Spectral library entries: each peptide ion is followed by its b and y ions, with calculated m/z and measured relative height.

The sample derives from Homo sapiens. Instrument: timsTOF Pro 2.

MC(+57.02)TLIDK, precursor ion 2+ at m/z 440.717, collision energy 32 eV
m/z:262.140; y:58; annotation:y2 / m/z:292.078; y:73; annotation:b2 / m/z:375.224; y:89; annotation:y3 / m/z:393.126; y:79; annotation:b3 / m/z:488.308; y:100; annotation:y4
m/z:749.386; y:80; annotation:y6

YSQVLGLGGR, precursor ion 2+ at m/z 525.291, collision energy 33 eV
m/z:251.103; y:33; annotation:b2 / m/z:379.161; y:22; annotation:b3 / m/z:402.246; y:26; annotation:y4 / m/z:459.267; y:50; annotation:y5 / m/z:478.230; y:84; annotation:b4
m/z:572.352; y:89; annotation:y6 / m/z:671.420; y:60; annotation:y7 / m/z:799.478; y:100; annotation:y8 / m/z:886.510; y:31; annotation:y9

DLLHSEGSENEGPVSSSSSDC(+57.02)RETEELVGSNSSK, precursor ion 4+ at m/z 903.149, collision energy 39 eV
m/z:321.177; y:74; annotation:y3 / m/z:479.261; y:51; annotation:b4 / m/z:541.741; y:85; annotation:b10²⁺ / m/z:566.293; y:46; annotation:b5 / m/z:579.273; y:55; annotation:y6
m/z:606.262; y:58; annotation:b11²⁺ / m/z:678.342; y:100; annotation:y7 / m/z:695.336; y:65; annotation:b6 / m/z:752.357; y:42; annotation:b7 / m/z:839.389; y:50; annotation:b8
m/z:855.884; y:64; annotation:y15²⁺ / m/z:899.400; y:65; annotation:y16²⁺ / m/z:920.468; y:32; annotation:y9 / m/z:942.916; y:56; annotation:y17²⁺ / m/z:950.414; y:32; annotation:b19²⁺
m/z:968.432; y:76; annotation:b9 / m/z:986.432; y:79; annotation:y18²⁺ / m/z:1029.948; y:71; annotation:y19²⁺ / m/z:1073.464; y:58; annotation:y20²⁺ / m/z:1082.475; y:38; annotation:b10
m/z:1122.998; y:42; annotation:y21²⁺ / m/z:1150.559; y:78; annotation:y11 / m/z:1171.524; y:45; annotation:y22²⁺ / m/z:1200.035; y:46; annotation:y23²⁺ / m/z:1211.517; y:10; annotation:b11
m/z:1268.539; y:68; annotation:b12 / m/z:1466.623; y:47; annotation:b27²⁺

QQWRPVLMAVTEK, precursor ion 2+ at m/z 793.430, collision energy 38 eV
m/z:257.124; y:100; annotation:b2 / m/z:476.271; y:85; annotation:y4 / m/z:795.426; y:86; annotation:b6 / m/z:987.554; y:22; annotation:y9 / m/z:1039.551; y:41; annotation:b8
m/z:1110.588; y:46; annotation:b9 / m/z:1439.746; y:18; annotation:b12

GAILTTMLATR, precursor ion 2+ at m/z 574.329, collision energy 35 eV
m/z:242.150; y:35; annotation:b3 / m/z:276.167; y:32; annotation:y2 / m/z:347.204; y:5; annotation:y3 / m/z:355.234; y:32; annotation:b4 / m/z:460.288; y:21; annotation:y4
m/z:591.328; y:40; annotation:y5 / m/z:688.370; y:21; annotation:b7 / m/z:692.376; y:70; annotation:y6 / m/z:793.424; y:100; annotation:y7 / m/z:906.508; y:41; annotation:y8
m/z:1019.592; y:15; annotation:y9

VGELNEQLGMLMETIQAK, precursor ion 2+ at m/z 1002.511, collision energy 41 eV
m/z:218.150; y:61; annotation:y2 / m/z:459.293; y:100; annotation:y4 / m/z:513.267; y:34; annotation:b5 / m/z:642.309; y:27; annotation:b6 / m/z:689.383; y:19; annotation:y6
m/z:770.368; y:5; annotation:b7 / m/z:820.423; y:21; annotation:y7 / m/z:883.452; y:33; annotation:b8 / m/z:933.507; y:25; annotation:y8 / m/z:940.473; y:26; annotation:b9
m/z:1064.548; y:22; annotation:y9 / m/z:1071.514; y:29; annotation:b10 / m/z:1121.569; y:30; annotation:y10 / m/z:1184.598; y:25; annotation:b11 / m/z:1234.653; y:31; annotation:y11
m/z:1362.712; y:24; annotation:y12

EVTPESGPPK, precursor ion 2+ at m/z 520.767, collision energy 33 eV
m/z:229.118; y:84; annotation:b2 / m/z:341.218; y:43; annotation:y3 / m/z:398.240; y:75; annotation:y4 / m/z:485.272; y:73; annotation:y5 / m/z:614.314; y:100; annotation:y6
m/z:643.293; y:60; annotation:b6 / m/z:711.367; y:75; annotation:y7 / m/z:797.368; y:59; annotation:b8 / m/z:812.415; y:73; annotation:y8

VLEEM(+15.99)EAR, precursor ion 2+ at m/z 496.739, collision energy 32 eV
m/z:522.234; y:56; annotation:y4 / m/z:618.280; y:98; annotation:b5 / m/z:651.277; y:65; annotation:y5 / m/z:780.319; y:96; annotation:y6 / m/z:893.403; y:100; annotation:y7

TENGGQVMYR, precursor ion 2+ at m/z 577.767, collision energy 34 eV
m/z:338.182; y:100; annotation:y2 / m/z:469.223; y:61; annotation:y3 / m/z:568.291; y:85; annotation:y4 / m/z:753.371; y:91; annotation:y6 / m/z:810.393; y:78; annotation:y7
m/z:924.436; y:66; annotation:y8 / m/z:1053.478; y:11; annotation:y9

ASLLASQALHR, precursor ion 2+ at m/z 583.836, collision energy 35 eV
m/z:312.178; y:89; annotation:y2 / m/z:496.299; y:86; annotation:y4 / m/z:624.358; y:71; annotation:y5 / m/z:711.390; y:70; annotation:y6 / m/z:742.409; y:100; annotation:b8
m/z:782.427; y:97; annotation:y7 / m/z:895.511; y:77; annotation:y8 / m/z:1008.595; y:89; annotation:y9

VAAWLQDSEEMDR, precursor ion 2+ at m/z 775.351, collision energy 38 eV
m/z:242.150; y:100; annotation:b3 / m/z:421.186; y:17; annotation:y3 / m/z:428.229; y:43; annotation:b4 / m/z:541.313; y:27; annotation:b5 / m/z:550.229; y:45; annotation:y4
m/z:669.372; y:53; annotation:b6 / m/z:679.272; y:52; annotation:y5 / m/z:766.304; y:58; annotation:y6 / m/z:881.331; y:38; annotation:y7 / m/z:1000.473; y:54; annotation:b9
m/z:1009.389; y:87; annotation:y8 / m/z:1122.473; y:64; annotation:y9 / m/z:1308.552; y:19; annotation:y10 / m/z:1450.627; y:32; annotation:y12

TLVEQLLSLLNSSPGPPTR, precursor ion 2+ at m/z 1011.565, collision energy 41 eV
m/z:470.272; y:100; annotation:y4 / m/z:624.346; y:45; annotation:y6 / m/z:797.477; y:91; annotation:b7 / m/z:884.509; y:16; annotation:b8 / m/z:912.453; y:57; annotation:y9
m/z:997.593; y:16; annotation:b9 / m/z:1025.537; y:36; annotation:y10 / m/z:1138.621; y:76; annotation:y11 / m/z:1224.720; y:16; annotation:b11 / m/z:1225.654; y:57; annotation:y12
m/z:1311.752; y:76; annotation:b12

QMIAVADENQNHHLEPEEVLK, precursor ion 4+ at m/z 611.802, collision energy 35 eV
m/z:260.106; y:50; annotation:b2 / m/z:260.197; y:69; annotation:y2 / m/z:359.265; y:41; annotation:y3 / m/z:373.190; y:67; annotation:b3 / m/z:444.228; y:44; annotation:b4
m/z:672.849; y:73; annotation:y11²⁺ / m/z:714.403; y:100; annotation:y6 / m/z:793.900; y:65; annotation:y13²⁺ / m/z:843.446; y:52; annotation:y7 / m/z:858.421; y:43; annotation:y14²⁺
m/z:915.935; y:50; annotation:y15²⁺ / m/z:951.453; y:70; annotation:y16²⁺ / m/z:1093.589; y:8; annotation:y9 / m/z:1214.547; y:20; annotation:b11